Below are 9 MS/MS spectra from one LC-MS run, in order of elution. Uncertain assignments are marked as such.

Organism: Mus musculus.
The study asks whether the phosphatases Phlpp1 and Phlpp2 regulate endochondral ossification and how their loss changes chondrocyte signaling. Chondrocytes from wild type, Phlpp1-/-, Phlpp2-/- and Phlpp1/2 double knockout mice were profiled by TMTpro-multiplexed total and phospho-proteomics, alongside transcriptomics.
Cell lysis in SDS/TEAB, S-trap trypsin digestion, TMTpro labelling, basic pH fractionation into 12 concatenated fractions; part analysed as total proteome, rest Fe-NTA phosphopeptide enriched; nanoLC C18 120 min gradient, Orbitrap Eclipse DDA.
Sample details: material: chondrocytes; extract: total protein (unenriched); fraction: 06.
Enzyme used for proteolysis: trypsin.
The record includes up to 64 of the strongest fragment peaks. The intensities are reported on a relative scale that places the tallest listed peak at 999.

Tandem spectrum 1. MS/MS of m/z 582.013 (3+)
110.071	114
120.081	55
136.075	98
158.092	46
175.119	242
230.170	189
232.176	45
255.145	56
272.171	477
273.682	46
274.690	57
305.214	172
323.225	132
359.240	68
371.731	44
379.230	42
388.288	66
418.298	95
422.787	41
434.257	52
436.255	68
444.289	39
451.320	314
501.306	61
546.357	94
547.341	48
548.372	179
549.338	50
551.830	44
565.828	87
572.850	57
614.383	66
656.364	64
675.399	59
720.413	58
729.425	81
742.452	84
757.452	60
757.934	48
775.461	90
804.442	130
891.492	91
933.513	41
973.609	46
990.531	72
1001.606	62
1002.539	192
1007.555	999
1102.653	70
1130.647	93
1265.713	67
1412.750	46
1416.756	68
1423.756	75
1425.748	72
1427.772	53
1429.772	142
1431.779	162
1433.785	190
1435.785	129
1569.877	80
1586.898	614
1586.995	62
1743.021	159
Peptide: (+304.21)-RIQGIEEYK(+304.21)
Confidence: 90%
Formula: C66[13C]14H132N16[15N]4O22
Calculated mass: 1743.0176 Da
Explained intensity: 17%
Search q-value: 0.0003
Explained peaks:
136.075	Imm-Y
305.214	intact tag
371.731	b4-NH3 2+
451.320	y1
501.306	b6 2+
565.828	b7 2+
614.383	y2
742.452	b4-NH3
973.609	a6
1001.606	b6
1102.653	a7
1130.647	b7
1265.713	y8-H2O

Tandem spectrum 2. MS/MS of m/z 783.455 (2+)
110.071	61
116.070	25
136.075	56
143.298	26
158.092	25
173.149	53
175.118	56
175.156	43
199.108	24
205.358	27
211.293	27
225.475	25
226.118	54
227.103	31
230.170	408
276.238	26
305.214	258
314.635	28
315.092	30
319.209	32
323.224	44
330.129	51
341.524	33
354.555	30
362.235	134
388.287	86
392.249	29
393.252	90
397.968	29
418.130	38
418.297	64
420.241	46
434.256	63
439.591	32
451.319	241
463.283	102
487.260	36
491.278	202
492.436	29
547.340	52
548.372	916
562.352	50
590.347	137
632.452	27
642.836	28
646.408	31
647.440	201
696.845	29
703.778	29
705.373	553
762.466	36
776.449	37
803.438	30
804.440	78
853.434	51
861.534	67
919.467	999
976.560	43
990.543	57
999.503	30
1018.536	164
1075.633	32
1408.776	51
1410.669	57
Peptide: (+304.21)-GEVDVDVPK(+304.21)
Confidence: 99%
Formula: C57[13C]14H118N12[15N]4O22
Calculated mass: 1564.8958 Da
Explained intensity: 67%
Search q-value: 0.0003
Explained peaks:
305.214	intact tag
330.129	internal DVD
362.235	b1
451.319	y1
463.283	a2
491.278	b2
548.372	y2
562.352	a3
590.347	b3
647.440	y3
705.373	b4
762.466	y4
776.449	a5
804.440	b5
861.534	y5
919.467	b6
976.560	y6
990.543	a7
1018.536	b7
1075.633	y7

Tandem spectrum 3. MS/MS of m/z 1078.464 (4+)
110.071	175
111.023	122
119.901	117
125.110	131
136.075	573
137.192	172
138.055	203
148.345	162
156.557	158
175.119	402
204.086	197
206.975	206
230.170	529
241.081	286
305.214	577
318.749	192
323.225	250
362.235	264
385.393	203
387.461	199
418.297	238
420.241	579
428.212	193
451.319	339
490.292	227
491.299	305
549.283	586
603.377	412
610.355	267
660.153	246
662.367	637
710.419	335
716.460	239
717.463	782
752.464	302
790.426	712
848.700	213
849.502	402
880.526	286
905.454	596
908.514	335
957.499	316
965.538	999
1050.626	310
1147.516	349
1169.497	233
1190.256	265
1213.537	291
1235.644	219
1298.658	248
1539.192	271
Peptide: (+304.21)-DEIQDEEDDDDYVDEGEEEEEEEEEGLRGEK(+304.21)
Confidence: 60%
Explained peaks:
136.075	Imm-Y
305.214	intact tag
420.241	b1
451.319	y1
549.283	b2
662.367	b3
790.426	b4
905.454	b5
1147.516	y17-NH3 2+
1213.537	y18 2+

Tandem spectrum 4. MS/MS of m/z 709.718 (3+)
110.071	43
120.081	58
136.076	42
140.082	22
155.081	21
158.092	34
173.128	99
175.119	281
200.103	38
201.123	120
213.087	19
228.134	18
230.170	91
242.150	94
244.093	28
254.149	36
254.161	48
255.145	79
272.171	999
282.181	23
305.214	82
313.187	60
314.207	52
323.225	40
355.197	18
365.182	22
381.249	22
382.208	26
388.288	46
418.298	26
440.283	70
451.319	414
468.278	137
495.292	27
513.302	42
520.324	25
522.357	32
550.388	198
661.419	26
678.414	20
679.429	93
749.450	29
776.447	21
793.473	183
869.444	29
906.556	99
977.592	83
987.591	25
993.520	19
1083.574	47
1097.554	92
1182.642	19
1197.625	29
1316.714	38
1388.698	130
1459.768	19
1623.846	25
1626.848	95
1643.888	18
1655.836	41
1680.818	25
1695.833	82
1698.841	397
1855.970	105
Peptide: (+304.21)-YPLAVRPFYTMPDPR
Confidence: 90%
Formula: C94[13C]7H152N22[15N]2O24S
Calculated mass: 2126.1308 Da
Explained intensity: 39%
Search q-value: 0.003
Explained peaks:
120.081	Imm-F
136.076	Imm-Y
158.092	y1-NH3
175.119	y1
254.161	y2-H2O
255.145	y2-NH3
272.171	y2
282.181	internal PLA
305.214	intact tag
381.249	internal PLAV
440.283	a1
468.278	b1
678.414	b3
749.450	b4
987.591	b6-NH3
1643.888	b11
1855.970	b13

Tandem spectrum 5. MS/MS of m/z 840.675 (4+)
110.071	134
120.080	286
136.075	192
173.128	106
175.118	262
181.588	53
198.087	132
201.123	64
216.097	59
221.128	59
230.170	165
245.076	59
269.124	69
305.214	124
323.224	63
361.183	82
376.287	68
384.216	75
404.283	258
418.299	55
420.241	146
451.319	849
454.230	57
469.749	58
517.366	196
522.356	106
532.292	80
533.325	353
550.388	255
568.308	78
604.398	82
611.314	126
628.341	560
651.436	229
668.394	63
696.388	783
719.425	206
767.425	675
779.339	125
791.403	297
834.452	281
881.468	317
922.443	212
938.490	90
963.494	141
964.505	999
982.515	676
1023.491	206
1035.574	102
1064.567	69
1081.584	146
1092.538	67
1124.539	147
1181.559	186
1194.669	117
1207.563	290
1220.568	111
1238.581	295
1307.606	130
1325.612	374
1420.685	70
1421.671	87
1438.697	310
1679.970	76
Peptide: (+304.21)-VLSDDEEDVDFDIIHNANDTFTVK(+304.21)
Confidence: 99%
Formula: C135[13C]14H229N31[15N]4O52
Calculated mass: 3358.6702 Da
Explained intensity: 27%
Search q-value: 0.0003
Explained peaks:
110.071	Imm-H
120.080	Imm-F
305.214	intact tag
376.287	a1
404.283	b1
451.319	y1
517.366	b2
550.388	y2
604.398	b3
651.436	y3
719.425	b4
834.452	b5
963.494	b6
1092.538	b7
1207.563	b8
1421.671	b10
Likely co-fragmented peptide: (+304.21)-DLYANTVLSGGTTMYPGIADR/3 at m/z 840.43, with y1 175.118, y3 361.183, b2 533.325, y6 628.341, b3 696.388, b4 767.425, y7 791.403, b5 881.468, y8 922.443, b6 982.515, y9 1023.491, b7 1081.584, y10 1124.539, y11 1181.559, b8 1194.669, y12 1238.581, y13 1325.612, y14 1438.697

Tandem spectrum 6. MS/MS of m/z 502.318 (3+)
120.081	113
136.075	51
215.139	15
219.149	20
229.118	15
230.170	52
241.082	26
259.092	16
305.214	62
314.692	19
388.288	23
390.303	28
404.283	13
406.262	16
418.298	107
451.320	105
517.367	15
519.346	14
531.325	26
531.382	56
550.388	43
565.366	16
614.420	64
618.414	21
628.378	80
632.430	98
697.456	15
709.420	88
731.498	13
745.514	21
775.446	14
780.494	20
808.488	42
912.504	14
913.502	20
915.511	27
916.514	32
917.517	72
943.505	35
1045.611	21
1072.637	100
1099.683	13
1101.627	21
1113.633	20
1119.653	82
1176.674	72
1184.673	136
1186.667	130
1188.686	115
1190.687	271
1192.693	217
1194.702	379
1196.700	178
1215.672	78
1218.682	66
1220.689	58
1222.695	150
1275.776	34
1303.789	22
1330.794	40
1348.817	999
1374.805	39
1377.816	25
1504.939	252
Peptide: (+304.21)-LFSGVFVK(+304.21)
Confidence: 90%
Formula: C61[13C]14H119N11[15N]4O16
Calculated mass: 1503.9310 Da
Explained intensity: 18%
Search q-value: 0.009
Explained peaks:
120.081	Imm-F
305.214	intact tag
390.303	a1
418.298	b1
451.320	y1
550.388	y2
565.366	b2
697.456	y3
709.420	b4
780.494	a5
808.488	b5
1504.939	prec

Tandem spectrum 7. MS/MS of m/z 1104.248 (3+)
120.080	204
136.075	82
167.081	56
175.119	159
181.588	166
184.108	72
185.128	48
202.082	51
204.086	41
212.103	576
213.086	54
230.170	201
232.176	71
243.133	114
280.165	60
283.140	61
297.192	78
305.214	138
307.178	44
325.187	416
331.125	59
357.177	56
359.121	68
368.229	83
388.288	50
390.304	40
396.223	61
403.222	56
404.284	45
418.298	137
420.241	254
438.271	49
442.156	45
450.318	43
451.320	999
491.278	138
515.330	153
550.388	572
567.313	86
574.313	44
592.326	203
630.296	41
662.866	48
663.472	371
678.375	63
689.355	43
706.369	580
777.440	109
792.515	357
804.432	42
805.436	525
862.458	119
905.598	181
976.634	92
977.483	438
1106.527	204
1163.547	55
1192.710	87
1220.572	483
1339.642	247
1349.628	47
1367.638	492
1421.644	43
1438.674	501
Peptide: (+304.21)-DATNVGDEGGFAPNILENSEALELVK(+304.21)
Confidence: 99%
Formula: C132[13C]14H234N32[15N]4O50
Calculated mass: 3309.7226 Da
Explained intensity: 83%
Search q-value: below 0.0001
Explained peaks:
120.080	Imm-F
184.108	internal PN-CO
185.128	internal AL
202.082	internal NS
212.103	internal PN
243.133	internal LE
283.140	internal APN
305.214	intact tag
325.187	internal PNI
331.125	internal ENS
357.177	internal LEN
359.121	internal GDEG
396.223	internal APNI
420.241	b1
438.271	internal PNIL
451.320	y1
491.278	b2
550.388	y2
567.313	internal PNILE
574.313	b3-H2O
592.326	b3
663.472	y3
678.375	a4
706.369	b4
777.440	a5
792.515	y4
805.436	b5
862.458	b6
905.598	y5
976.634	y6
977.483	b7
1106.527	b8
1163.547	b9
1192.710	y8
1220.572	b10
1339.642	a11
1349.628	b11-H2O
1367.638	b11
1421.644	b12-NH3
1438.674	b12

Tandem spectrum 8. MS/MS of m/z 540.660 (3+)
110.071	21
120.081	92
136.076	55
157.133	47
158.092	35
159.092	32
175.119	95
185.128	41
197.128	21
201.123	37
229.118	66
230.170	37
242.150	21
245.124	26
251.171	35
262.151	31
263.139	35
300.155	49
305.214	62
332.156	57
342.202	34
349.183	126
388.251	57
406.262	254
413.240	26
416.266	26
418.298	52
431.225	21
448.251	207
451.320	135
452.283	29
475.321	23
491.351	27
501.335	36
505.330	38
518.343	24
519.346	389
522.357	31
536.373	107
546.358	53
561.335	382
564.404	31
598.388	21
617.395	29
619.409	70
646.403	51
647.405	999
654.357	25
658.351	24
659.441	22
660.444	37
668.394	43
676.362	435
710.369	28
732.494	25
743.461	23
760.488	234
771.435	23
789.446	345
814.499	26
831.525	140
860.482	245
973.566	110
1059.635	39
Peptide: (+304.21)-TLQLALDLVSSR
Confidence: 99%
Formula: C65[13C]7H127N17[15N]2O22
Calculated mass: 1618.9579 Da
Explained intensity: 80%
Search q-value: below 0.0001
Explained peaks:
157.133	internal LA-CO
158.092	y1-NH3
175.119	y1
185.128	internal LA
201.123	internal LD-CO
229.118	internal LD
242.150	internal LQ
245.124	y2-NH3
262.151	y2
300.155	internal ALD
305.214	intact tag
332.156	y3-NH3
342.202	internal LDL
349.183	y3
406.262	b1
413.240	internal LALD
431.225	y4-NH3
448.251	y4
491.351	a2
501.335	b2-H2O
519.346	b2
561.335	y5
619.409	a3
647.405	b3
658.351	y6-H2O
676.362	y6
732.494	a4
743.461	b4-NH3
760.488	b4
771.435	y7-H2O
789.446	y7
814.499	b5-NH3
831.525	b5
860.482	y8
973.566	y9
1059.635	b7

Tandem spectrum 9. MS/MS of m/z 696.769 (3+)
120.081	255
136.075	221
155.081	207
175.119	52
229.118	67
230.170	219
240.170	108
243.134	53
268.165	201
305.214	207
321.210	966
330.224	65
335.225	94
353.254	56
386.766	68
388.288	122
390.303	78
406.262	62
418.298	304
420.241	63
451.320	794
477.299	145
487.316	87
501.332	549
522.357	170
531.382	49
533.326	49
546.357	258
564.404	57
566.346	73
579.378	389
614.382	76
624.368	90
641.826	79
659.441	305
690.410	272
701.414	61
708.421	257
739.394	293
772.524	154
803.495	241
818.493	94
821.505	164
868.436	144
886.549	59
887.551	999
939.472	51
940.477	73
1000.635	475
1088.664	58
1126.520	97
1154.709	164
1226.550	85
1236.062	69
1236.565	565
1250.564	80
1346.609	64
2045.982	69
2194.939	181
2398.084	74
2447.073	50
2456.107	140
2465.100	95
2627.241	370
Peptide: (+304.21)-IQLLDLPGIIEGAK(+304.21)
Confidence: 99%
Formula: C84[13C]14H168N18[15N]4O26
Calculated mass: 2087.2851 Da
Explained intensity: 48%
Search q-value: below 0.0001
Explained peaks:
155.081	internal PG
229.118	internal LD
243.134	internal IE
268.165	internal LPG
305.214	intact tag
390.303	a1
418.298	b1
451.320	y1
522.357	y2
546.357	b2
579.378	y3
659.441	b3
690.410	y4-H2O
708.421	y4
772.524	b4
803.495	y5-H2O
821.505	y5
887.551	b5
1000.635	b6
1088.664	y8
1154.709	b8